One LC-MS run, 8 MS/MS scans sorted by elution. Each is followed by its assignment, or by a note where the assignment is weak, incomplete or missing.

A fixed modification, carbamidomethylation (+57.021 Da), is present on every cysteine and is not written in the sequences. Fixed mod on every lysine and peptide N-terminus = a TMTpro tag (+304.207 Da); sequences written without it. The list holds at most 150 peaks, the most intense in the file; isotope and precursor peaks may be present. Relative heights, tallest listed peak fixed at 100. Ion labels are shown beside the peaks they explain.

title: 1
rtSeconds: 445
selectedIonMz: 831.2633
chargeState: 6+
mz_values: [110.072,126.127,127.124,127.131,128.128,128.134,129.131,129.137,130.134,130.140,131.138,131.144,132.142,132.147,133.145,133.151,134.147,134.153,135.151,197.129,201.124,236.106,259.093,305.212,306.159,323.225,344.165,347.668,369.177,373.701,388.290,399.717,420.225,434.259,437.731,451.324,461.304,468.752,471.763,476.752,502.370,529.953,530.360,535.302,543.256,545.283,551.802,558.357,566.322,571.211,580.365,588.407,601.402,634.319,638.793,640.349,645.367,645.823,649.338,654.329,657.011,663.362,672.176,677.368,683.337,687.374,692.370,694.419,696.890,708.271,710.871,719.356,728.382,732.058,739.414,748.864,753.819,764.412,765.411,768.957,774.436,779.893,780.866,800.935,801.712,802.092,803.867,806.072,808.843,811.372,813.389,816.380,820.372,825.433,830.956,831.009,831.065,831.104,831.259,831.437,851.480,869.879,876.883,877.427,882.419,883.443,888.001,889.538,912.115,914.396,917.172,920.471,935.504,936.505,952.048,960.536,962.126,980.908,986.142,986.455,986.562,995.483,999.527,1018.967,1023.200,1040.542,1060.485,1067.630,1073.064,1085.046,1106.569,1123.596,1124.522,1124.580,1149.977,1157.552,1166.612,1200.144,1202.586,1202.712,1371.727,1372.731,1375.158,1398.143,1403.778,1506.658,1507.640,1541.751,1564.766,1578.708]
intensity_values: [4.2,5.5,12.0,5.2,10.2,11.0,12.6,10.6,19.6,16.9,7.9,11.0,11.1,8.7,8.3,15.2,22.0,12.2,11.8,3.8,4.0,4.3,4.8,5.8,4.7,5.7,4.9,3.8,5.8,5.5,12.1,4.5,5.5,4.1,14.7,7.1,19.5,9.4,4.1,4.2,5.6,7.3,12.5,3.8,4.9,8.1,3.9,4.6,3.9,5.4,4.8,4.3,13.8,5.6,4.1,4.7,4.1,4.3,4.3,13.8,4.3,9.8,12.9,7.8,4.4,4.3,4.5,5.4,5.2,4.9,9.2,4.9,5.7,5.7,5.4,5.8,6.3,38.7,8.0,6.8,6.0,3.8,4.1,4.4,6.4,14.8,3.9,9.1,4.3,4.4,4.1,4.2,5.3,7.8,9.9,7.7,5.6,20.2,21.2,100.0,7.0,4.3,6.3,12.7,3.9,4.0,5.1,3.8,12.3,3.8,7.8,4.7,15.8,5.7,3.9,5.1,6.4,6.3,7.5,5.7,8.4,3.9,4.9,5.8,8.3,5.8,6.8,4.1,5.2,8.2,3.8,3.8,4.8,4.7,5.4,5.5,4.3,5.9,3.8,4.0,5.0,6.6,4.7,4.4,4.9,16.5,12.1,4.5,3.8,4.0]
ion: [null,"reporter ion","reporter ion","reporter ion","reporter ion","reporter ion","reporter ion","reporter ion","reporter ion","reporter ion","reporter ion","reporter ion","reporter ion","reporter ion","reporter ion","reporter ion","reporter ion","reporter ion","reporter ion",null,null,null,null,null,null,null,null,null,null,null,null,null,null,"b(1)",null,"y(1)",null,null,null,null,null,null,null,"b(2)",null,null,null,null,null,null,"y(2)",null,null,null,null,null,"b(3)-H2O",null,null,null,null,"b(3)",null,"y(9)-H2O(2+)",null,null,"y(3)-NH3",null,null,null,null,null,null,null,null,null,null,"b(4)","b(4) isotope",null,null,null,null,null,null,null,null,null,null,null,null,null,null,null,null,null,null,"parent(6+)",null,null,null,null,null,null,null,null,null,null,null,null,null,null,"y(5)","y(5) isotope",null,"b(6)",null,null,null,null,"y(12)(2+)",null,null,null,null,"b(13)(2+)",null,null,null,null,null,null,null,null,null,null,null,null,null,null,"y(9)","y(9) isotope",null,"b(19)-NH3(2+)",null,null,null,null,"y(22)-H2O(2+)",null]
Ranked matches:
* ETQTPVM[Oxidation]AQPKEDEEEDDDVVAPKPPIEPEEEK picked at isotope +1 (prob. 75%)
* ETQTPVMAQP[Oxidation]KEDEEEDDDVVAPKPPIEPEEEK picked at isotope +1 (prob. 10%)

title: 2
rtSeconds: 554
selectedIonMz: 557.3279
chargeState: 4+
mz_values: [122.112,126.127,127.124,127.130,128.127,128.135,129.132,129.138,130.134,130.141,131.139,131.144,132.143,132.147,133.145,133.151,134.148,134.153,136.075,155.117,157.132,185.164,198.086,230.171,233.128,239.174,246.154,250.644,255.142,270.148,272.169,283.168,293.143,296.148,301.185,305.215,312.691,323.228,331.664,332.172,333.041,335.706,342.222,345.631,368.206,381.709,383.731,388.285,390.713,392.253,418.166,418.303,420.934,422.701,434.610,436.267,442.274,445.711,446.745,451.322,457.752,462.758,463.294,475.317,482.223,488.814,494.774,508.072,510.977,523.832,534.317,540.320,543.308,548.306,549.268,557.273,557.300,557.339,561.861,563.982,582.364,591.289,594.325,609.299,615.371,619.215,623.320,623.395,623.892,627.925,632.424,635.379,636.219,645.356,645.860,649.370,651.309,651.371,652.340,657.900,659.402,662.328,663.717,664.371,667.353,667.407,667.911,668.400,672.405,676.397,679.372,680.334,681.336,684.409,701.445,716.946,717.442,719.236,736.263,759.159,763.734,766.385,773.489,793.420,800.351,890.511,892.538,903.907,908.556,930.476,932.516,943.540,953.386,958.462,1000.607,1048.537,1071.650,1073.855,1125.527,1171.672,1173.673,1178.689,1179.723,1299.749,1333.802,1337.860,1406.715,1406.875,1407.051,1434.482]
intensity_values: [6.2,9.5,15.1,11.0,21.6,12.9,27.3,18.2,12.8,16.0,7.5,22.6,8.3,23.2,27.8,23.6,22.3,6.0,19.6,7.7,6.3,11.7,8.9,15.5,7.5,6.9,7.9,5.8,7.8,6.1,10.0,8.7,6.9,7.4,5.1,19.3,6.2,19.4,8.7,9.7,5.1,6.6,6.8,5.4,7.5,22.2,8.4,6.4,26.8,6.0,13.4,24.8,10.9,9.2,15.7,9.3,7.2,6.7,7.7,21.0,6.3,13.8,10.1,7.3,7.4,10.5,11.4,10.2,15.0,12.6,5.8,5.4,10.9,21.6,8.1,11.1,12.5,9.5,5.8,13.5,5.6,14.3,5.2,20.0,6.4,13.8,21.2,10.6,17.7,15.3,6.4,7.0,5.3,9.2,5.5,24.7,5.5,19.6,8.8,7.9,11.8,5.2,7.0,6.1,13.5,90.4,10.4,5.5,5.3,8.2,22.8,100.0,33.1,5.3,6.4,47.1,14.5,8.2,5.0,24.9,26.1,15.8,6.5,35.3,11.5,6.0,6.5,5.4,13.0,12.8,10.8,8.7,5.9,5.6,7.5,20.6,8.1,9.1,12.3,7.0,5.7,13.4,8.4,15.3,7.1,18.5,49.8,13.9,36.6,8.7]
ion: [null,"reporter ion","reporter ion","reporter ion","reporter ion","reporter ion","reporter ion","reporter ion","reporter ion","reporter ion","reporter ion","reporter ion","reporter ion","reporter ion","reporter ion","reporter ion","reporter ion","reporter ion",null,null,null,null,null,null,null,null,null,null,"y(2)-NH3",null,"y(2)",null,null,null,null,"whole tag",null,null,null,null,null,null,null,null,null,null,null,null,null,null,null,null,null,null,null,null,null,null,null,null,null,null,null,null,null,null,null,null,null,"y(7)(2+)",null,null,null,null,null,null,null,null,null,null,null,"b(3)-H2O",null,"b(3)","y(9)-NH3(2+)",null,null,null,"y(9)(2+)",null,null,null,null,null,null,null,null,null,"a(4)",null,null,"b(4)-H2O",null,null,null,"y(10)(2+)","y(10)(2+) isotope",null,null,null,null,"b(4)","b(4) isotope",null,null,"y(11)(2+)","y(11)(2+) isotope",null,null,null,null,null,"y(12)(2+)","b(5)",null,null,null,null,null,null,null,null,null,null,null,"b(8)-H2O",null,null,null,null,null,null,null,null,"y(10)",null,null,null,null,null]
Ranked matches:
* CGSALVSSLATGLKPR picked at isotope +1 (prob. 90%)
Intensity explained: 38%; Bond coverage: 7 of 15

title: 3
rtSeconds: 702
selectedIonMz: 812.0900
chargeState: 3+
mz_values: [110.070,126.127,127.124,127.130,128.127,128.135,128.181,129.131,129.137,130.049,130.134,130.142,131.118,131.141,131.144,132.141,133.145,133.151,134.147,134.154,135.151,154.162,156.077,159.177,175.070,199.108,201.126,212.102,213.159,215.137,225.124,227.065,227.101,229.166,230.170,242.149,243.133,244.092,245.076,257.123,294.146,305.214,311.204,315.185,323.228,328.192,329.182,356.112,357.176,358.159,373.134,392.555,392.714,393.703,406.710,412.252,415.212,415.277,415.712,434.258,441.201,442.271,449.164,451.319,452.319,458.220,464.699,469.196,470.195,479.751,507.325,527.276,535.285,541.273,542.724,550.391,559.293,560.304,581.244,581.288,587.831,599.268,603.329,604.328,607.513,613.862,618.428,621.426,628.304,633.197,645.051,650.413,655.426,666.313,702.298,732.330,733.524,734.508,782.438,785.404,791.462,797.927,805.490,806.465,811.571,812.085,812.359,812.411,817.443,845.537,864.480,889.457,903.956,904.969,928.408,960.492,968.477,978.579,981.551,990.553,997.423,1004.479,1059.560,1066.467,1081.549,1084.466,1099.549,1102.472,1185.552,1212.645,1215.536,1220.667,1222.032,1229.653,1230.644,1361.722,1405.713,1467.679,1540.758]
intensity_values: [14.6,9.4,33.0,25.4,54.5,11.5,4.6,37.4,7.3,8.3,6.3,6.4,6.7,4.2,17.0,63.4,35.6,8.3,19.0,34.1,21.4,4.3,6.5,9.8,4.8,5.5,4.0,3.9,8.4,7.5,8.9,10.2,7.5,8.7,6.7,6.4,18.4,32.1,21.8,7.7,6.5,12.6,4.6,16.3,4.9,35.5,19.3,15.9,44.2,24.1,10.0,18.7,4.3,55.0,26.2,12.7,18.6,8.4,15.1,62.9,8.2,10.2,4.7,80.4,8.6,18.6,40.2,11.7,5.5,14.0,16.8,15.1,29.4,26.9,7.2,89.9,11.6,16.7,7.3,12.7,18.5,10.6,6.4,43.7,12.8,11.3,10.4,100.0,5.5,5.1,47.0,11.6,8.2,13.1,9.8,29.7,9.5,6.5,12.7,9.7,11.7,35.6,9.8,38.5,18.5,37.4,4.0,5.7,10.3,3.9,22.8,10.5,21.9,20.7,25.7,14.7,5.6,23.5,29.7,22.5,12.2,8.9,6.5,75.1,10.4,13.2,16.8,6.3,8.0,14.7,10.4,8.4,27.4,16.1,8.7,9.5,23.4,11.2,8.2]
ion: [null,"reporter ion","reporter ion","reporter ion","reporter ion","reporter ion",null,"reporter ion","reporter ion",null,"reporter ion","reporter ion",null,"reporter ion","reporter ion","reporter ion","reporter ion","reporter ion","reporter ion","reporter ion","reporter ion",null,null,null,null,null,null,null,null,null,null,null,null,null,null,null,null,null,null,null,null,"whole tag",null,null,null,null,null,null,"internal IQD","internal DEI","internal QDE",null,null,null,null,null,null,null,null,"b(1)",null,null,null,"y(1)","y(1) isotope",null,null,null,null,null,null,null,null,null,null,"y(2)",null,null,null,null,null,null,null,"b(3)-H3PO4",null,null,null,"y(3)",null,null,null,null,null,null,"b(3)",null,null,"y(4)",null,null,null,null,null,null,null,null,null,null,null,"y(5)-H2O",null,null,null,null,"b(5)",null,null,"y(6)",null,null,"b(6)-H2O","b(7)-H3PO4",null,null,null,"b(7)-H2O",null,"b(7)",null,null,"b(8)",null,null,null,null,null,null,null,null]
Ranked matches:
* ETS[Phospho]PESSLIQDEIAVK (prob. 80%)
* ET[Phospho]SPESSLIQDEIAVK (prob. 20%)

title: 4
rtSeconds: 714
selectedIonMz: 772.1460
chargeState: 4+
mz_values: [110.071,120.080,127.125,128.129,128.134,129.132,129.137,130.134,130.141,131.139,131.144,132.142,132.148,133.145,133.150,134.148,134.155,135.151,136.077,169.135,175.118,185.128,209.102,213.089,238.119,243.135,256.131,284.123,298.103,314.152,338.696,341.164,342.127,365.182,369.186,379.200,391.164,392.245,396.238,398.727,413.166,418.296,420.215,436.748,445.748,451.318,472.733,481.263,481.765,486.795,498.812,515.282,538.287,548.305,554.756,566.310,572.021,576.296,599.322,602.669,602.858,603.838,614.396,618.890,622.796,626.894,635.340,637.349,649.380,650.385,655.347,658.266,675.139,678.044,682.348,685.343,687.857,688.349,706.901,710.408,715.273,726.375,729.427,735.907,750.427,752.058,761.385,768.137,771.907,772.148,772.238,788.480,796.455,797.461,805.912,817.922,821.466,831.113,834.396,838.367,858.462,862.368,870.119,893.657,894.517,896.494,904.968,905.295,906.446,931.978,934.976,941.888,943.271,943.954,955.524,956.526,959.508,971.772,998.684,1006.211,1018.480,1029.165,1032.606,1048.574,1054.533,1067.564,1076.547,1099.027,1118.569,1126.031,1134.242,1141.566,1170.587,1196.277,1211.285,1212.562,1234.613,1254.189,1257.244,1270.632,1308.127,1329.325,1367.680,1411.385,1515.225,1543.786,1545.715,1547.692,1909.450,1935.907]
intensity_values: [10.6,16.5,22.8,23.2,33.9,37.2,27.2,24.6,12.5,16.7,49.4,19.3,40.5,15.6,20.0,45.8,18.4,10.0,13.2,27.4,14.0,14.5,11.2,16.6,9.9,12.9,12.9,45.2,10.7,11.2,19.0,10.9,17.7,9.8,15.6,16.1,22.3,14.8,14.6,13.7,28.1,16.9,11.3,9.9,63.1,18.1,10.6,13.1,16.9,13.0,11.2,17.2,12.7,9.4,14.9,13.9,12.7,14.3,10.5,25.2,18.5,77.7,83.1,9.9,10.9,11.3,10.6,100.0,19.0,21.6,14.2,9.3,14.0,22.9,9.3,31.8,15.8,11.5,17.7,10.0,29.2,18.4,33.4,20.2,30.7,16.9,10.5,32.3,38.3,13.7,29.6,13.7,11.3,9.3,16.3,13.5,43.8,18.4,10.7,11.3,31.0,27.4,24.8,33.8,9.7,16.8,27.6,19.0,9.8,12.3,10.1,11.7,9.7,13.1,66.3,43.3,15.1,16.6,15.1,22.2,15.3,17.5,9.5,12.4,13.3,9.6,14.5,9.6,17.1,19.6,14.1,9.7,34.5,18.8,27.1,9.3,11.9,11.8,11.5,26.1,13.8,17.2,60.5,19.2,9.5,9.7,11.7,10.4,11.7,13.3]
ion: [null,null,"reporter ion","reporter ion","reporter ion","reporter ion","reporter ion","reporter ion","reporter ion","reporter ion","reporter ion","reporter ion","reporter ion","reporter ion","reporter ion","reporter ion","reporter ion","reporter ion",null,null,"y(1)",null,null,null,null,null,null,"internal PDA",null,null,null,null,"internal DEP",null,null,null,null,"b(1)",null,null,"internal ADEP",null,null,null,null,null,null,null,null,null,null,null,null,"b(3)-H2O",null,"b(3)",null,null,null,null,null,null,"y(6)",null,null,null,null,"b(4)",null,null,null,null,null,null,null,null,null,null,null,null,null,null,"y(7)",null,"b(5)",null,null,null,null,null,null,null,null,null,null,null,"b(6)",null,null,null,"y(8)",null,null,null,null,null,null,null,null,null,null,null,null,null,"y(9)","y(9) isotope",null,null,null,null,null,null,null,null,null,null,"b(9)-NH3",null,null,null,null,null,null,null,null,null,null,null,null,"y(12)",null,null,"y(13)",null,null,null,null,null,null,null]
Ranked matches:
* SSSALASANLADEPVPDAEPEDGLLGVR picked at isotope +1 (prob. 90%)
Intensity explained: 36%; Bond coverage: 12 of 27

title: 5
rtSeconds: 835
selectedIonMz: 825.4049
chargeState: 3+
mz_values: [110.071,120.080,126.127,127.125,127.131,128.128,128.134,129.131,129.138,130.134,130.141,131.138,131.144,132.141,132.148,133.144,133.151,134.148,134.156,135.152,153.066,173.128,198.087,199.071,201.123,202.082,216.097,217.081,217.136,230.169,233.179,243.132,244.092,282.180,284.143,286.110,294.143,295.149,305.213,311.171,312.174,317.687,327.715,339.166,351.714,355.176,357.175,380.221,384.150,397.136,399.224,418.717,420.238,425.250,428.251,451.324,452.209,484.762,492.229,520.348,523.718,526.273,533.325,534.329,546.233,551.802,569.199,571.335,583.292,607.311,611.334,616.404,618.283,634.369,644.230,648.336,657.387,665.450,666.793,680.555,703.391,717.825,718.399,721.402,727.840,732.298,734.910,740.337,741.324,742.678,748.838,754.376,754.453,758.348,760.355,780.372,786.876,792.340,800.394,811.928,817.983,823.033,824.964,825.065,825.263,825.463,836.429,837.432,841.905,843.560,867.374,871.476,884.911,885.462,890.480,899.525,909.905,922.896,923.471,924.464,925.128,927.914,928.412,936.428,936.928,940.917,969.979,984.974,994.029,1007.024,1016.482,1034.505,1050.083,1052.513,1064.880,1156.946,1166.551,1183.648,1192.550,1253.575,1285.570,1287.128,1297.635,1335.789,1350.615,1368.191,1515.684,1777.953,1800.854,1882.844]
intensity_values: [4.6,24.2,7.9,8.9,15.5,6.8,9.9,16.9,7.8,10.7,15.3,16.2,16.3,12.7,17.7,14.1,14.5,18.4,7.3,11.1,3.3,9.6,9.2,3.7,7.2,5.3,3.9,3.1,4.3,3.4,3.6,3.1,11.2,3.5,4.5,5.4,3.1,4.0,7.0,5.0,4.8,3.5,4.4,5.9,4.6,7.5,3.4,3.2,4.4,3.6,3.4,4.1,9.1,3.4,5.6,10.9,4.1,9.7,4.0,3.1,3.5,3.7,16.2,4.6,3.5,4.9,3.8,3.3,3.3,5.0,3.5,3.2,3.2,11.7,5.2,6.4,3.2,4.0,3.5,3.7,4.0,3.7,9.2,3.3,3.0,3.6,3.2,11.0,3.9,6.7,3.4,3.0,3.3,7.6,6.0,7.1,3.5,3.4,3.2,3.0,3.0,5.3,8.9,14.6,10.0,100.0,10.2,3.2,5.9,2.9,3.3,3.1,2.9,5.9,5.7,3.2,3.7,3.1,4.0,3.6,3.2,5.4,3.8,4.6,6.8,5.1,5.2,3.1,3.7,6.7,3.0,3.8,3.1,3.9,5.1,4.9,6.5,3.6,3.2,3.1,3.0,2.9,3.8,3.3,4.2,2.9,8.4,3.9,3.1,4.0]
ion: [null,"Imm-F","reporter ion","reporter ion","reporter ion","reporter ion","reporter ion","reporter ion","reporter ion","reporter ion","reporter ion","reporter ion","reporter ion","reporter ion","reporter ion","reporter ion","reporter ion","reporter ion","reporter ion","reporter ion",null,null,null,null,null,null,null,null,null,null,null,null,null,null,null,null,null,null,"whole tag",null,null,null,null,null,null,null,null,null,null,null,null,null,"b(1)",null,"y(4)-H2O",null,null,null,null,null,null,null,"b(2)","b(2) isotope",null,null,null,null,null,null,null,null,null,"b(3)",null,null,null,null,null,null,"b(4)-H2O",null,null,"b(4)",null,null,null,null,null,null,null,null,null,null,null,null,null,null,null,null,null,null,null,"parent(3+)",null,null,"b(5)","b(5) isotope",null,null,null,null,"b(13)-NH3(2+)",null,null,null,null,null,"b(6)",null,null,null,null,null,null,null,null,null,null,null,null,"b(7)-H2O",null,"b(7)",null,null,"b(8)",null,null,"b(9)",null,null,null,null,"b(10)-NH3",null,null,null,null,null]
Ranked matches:
* DITSDSENSNFRN[Deamidated]EIQSLV picked at isotope +1 (prob. 45%)
* DITSDSENSN[Deamidated]FRNEIQSLV picked at isotope +1 (prob. 15%)

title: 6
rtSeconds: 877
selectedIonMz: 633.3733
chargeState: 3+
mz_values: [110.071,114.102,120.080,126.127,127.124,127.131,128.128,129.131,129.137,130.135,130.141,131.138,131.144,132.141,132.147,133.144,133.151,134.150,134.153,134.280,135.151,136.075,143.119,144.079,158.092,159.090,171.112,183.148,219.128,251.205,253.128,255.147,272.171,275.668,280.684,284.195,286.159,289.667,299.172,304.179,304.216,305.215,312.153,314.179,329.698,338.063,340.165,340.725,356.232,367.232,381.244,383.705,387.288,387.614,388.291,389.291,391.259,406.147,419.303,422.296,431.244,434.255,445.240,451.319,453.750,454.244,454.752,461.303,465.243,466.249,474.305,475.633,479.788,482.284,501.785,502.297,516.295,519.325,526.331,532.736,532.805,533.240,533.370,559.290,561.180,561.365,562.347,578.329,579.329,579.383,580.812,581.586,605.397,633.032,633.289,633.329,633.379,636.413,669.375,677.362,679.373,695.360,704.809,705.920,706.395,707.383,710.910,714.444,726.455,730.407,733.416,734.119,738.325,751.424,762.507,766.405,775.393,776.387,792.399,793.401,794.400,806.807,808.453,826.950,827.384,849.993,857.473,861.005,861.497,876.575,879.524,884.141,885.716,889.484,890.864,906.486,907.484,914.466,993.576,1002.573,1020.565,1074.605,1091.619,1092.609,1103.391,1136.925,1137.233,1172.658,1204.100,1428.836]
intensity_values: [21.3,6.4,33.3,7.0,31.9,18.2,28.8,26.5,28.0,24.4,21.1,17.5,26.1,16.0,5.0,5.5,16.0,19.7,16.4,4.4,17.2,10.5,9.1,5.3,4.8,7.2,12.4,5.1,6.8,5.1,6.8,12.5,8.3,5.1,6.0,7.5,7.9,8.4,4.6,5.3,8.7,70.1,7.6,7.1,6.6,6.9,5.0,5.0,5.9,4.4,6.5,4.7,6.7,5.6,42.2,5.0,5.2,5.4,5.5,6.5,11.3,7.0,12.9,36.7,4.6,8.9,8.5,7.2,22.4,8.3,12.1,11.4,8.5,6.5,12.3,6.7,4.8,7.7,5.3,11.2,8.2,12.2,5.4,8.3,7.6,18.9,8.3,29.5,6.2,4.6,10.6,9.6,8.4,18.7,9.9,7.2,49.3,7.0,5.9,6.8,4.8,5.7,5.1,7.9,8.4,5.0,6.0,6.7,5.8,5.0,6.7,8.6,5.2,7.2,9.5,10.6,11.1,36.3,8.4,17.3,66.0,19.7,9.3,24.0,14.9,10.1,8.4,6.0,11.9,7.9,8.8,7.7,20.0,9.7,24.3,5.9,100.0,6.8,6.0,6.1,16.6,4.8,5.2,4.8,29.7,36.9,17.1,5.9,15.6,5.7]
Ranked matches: not identified

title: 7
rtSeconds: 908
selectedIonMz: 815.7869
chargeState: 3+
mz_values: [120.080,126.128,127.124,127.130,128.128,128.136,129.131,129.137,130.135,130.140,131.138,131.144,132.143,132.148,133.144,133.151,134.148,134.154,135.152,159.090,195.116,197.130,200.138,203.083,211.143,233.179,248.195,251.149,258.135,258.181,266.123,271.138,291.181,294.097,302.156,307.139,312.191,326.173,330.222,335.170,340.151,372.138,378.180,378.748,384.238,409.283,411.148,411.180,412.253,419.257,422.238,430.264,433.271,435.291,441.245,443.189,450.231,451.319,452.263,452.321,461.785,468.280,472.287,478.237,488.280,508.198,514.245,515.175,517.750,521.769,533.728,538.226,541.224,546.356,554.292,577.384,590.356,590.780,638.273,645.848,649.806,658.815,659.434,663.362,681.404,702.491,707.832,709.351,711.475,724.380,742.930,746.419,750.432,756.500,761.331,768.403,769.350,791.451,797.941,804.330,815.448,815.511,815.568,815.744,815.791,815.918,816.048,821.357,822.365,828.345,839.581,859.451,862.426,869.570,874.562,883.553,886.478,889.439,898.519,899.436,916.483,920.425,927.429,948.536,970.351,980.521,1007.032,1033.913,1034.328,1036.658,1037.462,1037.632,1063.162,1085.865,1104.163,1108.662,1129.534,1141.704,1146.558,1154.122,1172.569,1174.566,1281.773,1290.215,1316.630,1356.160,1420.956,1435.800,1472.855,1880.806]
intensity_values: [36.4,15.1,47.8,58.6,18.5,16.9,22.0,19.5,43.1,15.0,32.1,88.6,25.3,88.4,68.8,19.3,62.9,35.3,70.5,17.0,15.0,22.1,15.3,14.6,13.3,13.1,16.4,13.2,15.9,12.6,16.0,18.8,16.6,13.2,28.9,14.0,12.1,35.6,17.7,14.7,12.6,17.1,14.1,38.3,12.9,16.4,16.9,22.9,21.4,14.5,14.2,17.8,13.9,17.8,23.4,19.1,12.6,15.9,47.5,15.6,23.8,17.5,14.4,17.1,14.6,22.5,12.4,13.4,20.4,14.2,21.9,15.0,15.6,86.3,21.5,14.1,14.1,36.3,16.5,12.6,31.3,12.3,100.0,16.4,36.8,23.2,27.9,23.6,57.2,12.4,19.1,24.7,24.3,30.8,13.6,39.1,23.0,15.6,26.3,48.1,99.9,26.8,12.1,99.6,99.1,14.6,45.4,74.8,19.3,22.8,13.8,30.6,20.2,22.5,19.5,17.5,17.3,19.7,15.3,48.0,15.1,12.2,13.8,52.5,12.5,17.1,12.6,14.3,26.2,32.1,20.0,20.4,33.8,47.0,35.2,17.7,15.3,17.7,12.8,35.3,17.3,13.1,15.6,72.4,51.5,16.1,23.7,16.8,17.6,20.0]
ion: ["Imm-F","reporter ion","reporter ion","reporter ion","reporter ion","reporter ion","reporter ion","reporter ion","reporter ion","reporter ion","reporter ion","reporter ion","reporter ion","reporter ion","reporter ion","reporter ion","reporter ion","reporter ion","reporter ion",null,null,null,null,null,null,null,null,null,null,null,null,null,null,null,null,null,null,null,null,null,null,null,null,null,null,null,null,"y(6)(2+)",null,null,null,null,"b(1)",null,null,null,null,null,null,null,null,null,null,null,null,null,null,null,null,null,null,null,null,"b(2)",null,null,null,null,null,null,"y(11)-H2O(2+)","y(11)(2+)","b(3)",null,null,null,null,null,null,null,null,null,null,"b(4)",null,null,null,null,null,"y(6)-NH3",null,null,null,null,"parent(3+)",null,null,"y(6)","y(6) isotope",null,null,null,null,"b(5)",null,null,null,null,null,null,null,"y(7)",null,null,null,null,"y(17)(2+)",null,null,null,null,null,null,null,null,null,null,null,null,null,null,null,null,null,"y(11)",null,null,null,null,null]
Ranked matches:
* QLLPLFLPPTTVPPECYR (prob. 60%)

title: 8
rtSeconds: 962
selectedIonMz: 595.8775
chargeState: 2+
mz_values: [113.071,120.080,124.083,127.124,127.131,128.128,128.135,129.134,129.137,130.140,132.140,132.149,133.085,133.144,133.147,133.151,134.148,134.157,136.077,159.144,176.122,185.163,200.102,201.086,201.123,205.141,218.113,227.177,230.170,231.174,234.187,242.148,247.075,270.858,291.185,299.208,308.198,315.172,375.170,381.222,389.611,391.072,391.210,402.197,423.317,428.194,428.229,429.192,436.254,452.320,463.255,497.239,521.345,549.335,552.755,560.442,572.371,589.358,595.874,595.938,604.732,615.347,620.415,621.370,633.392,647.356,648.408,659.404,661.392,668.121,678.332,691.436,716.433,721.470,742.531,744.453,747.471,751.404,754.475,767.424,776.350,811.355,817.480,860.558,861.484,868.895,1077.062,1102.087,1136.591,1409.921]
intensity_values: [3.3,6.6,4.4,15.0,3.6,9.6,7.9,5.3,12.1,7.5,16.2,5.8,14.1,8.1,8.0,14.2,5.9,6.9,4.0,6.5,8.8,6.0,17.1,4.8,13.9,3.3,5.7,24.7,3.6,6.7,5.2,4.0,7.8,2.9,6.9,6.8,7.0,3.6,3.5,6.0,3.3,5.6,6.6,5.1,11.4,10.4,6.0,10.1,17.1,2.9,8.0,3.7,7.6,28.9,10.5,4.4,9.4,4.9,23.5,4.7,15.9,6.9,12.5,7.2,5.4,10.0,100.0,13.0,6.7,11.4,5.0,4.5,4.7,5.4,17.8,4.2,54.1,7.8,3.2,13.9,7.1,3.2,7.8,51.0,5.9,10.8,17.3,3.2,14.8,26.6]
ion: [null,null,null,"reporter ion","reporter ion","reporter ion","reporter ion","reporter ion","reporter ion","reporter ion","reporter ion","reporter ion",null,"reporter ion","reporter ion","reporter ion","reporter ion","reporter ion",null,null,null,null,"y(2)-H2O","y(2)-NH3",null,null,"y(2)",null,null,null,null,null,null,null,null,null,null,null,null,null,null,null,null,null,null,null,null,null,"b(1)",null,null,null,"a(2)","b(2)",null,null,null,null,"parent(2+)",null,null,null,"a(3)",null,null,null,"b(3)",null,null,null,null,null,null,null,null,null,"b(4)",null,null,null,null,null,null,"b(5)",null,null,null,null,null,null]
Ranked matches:
* MLVVLLQA (prob. 98%)
Intensity explained: 47%; Bond coverage: 6 of 7

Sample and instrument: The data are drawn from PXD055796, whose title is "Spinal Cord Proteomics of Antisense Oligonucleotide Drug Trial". Derived from Homo sapiens. Experimental condition: run type: fraction series; material: spinal cord tissue; extract: high-pH reversed-phase peptide fraction; fraction: 43. The proteins underwent trypsin digestion. The instrument was Orbitrap Astral, and the fragmentation method was HCD.